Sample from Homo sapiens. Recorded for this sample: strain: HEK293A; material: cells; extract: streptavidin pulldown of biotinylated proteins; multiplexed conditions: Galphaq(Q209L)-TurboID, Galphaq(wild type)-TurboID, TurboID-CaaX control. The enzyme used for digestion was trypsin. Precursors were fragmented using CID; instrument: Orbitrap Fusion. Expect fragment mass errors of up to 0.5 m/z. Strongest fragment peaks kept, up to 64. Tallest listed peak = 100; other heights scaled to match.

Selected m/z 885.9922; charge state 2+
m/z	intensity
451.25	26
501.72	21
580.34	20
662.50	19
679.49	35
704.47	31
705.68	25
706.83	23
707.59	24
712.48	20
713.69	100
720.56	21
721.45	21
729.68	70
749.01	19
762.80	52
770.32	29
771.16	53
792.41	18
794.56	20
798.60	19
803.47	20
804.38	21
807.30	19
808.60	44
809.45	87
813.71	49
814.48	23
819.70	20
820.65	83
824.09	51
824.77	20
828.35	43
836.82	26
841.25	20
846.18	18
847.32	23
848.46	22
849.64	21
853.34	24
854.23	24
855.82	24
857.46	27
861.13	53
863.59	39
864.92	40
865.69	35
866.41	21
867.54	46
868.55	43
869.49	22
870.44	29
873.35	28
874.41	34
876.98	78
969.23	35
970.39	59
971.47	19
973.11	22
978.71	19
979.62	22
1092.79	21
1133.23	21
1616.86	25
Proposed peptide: (+304.21)-DSGDVSNVIEK(+304.21) [fair, 65%]
Marked peaks:
  451.25 y(1)
  580.34 y(2)
  792.41 y(4)
  1092.79 y(7)
  679.49 b(4)
  979.62 b(7)
  847.32 b(6)-18
  876.98 precursor-18^2